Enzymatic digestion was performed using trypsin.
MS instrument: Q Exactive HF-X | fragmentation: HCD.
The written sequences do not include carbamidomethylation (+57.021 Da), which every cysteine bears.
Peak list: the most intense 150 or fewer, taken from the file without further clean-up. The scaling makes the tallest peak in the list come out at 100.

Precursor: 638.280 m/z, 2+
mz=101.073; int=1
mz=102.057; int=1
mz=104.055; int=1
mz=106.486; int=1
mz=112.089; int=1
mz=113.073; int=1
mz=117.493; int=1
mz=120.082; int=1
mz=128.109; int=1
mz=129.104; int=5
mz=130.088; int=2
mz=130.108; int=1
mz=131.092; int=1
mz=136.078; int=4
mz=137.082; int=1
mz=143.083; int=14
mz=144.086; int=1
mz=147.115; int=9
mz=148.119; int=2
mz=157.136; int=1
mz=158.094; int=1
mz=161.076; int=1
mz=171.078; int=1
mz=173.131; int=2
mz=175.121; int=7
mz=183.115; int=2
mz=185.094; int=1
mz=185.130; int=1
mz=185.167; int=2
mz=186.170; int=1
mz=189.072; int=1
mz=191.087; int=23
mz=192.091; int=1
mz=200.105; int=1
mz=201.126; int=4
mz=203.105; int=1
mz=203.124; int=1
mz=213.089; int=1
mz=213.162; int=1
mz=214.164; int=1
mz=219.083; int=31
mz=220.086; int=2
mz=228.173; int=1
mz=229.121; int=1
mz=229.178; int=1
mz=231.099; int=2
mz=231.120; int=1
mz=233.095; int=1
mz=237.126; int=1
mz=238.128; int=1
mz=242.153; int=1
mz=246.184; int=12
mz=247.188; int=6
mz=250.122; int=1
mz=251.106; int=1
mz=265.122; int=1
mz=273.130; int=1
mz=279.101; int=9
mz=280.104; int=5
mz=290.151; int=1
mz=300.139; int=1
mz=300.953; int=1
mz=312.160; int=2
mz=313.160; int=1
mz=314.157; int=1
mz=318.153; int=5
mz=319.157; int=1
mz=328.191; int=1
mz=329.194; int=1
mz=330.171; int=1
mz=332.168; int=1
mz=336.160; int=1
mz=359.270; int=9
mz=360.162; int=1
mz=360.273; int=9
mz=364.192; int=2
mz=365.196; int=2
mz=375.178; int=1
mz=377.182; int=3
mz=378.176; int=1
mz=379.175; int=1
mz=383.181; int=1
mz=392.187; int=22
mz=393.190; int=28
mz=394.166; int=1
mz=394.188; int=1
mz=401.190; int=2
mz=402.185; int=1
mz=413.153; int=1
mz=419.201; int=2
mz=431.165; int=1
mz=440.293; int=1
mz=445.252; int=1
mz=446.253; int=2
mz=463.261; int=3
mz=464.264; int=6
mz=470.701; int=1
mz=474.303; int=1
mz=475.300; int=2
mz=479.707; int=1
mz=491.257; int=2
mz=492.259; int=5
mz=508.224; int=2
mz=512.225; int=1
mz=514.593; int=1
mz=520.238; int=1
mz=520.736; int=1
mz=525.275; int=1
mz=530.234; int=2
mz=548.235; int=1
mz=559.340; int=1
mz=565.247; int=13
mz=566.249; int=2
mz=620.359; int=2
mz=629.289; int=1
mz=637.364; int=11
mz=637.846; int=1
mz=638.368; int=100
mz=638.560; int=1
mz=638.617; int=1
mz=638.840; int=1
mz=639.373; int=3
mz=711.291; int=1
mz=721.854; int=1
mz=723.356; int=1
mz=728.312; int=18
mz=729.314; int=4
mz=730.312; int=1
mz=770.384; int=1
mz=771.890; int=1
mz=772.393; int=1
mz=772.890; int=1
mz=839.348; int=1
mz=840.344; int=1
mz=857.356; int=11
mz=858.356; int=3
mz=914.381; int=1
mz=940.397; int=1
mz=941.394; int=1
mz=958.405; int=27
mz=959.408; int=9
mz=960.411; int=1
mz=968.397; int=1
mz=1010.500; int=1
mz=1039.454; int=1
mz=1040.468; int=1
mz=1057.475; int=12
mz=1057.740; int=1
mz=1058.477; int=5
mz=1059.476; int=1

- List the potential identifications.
  SMVTEYGMSDR (very strong)

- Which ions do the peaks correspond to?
  102.057 -> Imm-E, 104.055 -> Imm-M, 112.089 -> Imm-R-17, 136.078 -> Imm-Y, 137.082 -> Imm-Y iso1, 158.094 -> y1-17, 161.076 -> GM-28 internal, 173.131 -> VT-28 internal, 175.121 -> y1, 183.115 -> VT-18 internal, 189.072 -> GM internal, 191.087 -> a2, 192.091 -> a2 iso1, 201.126 -> VT internal, 203.105 -> TE-28 internal, 203.124 -> MV-28 internal, 213.089 -> TE-18 internal, 219.083 -> b2, 220.086 -> b2 iso1, 231.099 -> TE internal, 231.120 -> MV internal, 290.151 -> y2, 300.139 -> b3-18, 312.160 -> VTE-18 internal, 313.160 -> VTE-18 internal iso1, 314.157 -> MVT-18 internal, 318.153 -> b3, 319.157 -> b3 iso1, 330.171 -> VTE internal, 332.168 -> MVT internal, 377.182 -> y3, 394.166 -> TEY internal, 401.190 -> b4-18, 419.201 -> b4, 470.701 -> y8-18^2, 479.707 -> y8^2, 508.224 -> y4, 520.238 -> y9-18^2, 520.736 -> y9-18^2 iso1, 530.234 -> b5-18, 565.247 -> y5, 566.249 -> y5 iso1, 711.291 -> y6-17, 728.312 -> y6, 729.314 -> y6 iso1, 730.312 -> y6 iso2, 839.348 -> y7-18, 857.356 -> y7, 858.356 -> y7 iso1, 940.397 -> y8-18, 941.394 -> y8-18 iso1, 958.405 -> y8, 959.408 -> y8 iso1, 960.411 -> y8 iso2, 968.397 -> b9-18, 1057.475 -> y9, 1058.477 -> y9 iso1, 1059.476 -> y9 iso2

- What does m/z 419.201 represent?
  m/z 419.201: b4, the first 4 residues (SMVT), charge 1+.

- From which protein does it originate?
  ATP-dependent zinc metalloprotease FtsH (ftsH, A0A4R9CGJ7, Carnobacterium divergens), residues 537 to 547.

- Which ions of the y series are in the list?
  y1, y2, y3, y4, y5, y6, y7, y8 and y9.